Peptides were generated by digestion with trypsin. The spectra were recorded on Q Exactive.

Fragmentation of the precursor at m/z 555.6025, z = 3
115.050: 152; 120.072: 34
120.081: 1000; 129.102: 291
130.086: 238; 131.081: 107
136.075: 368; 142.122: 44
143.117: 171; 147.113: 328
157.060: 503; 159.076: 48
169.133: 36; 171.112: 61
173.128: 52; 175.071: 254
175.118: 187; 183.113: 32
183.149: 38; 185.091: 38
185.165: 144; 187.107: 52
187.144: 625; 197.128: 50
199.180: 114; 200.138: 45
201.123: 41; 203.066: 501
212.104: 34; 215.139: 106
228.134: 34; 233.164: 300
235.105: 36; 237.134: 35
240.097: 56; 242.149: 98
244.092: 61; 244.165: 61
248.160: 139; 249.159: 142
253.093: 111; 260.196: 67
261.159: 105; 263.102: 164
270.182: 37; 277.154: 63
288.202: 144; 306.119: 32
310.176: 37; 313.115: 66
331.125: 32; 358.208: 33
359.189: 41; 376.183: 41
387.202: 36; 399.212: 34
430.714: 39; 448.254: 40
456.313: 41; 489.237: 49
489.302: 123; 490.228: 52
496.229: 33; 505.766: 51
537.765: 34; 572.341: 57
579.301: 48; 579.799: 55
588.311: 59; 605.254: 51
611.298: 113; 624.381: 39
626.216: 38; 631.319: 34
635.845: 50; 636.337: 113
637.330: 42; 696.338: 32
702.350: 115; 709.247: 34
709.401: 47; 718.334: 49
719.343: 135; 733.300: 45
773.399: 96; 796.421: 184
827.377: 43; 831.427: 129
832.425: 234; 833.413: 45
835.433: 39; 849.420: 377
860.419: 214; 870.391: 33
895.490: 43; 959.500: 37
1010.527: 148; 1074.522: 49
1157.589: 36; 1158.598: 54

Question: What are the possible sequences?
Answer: SDAGLFDVSHM(+15.99)LQTK (firm)

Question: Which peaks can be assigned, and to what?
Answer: 120.08 immonium F; 129.10 y1-H2O; 130.09 y1-NH3; 147.11 y1; 175.07 a2; 203.07 b2; 242.15 AGL internal; 244.09 DAG internal; 248.16 y2; 313.12 b4-H2O; 331.13 b4; 358.21 y3-H2O; 359.19 y3-NH3; 376.18 LFD internal; 387.20 y6²⁺; 430.71 y7²⁺; 489.30 y4; 505.77 y9-CH4SO²⁺; 537.77 y9²⁺; 572.34 y5-CH4SO; 579.30 y10-CH4SO²⁺; 579.80 y10-CH4SO²⁺+i; 611.30 y10²⁺; 636.34 y5; 709.40 y6-CH4SO; 773.40 y6; 959.50 y8; 1010.53 y9-CH4SO; 1074.52 y9; 1157.59 y10-CH4SO